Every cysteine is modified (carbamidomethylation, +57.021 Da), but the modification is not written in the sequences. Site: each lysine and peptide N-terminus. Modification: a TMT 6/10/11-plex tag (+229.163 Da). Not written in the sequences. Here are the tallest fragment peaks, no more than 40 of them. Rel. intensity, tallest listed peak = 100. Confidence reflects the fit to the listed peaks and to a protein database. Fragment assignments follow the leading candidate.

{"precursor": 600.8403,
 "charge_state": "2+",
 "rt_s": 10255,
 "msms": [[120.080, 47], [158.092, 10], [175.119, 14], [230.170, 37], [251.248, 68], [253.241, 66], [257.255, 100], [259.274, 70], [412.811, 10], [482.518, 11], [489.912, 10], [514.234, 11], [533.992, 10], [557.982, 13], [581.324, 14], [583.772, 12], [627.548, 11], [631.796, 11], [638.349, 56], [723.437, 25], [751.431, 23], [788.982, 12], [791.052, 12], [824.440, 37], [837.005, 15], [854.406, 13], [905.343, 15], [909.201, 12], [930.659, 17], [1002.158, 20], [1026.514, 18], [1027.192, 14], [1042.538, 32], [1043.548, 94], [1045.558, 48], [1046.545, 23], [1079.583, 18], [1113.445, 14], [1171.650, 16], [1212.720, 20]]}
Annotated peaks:
120.08: imm F
158.09: y1-NH3
175.12: y1
230.17: intact tag
581.32: b3
638.35: b4
723.44: a5
751.43: b5
824.44: y8
Proposed peptides:
- FGFGIFAGR: 0.98
Monoisotopic mass: 1199.6654 Da; Mass error: +0.5 ppm; Intensity explained: 24%; Bond coverage: 5 of 8; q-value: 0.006; Protein: Dual oxidase maturation factor 1 (MGAL_10B023686, A0A8B6CAD3); Protein positions: 151-159

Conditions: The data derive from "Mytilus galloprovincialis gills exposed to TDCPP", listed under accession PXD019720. The biological source of the sample is Mytilus galloprovincialis. Sample details: run type: fraction series; material: gills; mixed conditions: control, solvent control (acetone) and TDCPP 10 µg/L at 7 and 28 days; extract: high pH reversed-phase peptide fraction; fraction: fraction 8. enzyme=trypsin. Mass spectrometer used: LTQ Orbitrap Elite.